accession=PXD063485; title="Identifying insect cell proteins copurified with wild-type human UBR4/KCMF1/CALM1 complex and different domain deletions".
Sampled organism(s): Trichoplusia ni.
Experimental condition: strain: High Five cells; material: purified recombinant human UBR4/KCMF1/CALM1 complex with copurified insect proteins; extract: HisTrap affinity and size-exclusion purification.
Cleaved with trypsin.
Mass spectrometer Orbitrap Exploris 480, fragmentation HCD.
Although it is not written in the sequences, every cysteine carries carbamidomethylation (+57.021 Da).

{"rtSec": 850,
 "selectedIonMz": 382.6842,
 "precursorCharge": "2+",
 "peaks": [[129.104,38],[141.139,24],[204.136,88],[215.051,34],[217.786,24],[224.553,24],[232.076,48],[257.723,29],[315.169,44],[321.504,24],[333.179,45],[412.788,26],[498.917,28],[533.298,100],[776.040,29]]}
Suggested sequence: ACSLEGK (90%)
Theoretical neutral mass: 763.3534 Da
Bonds covered: 3 of 6
From protein: Conserved oligomeric Golgi complex subunit 4 (LOC113501375, A0A7E5WCD6)
Position in protein: 43-49
Taxon: Trichoplusia ni
Measured neutral mass: 763.354 Da
Residues the ladder does not order: A1-C2, S3-L4, G6-K7
Labelled peaks:
204.136 → y2
333.179 → y3
533.298 → y5
232.076 → b2
129.104 → y1-H2O
315.169 → y3-H2O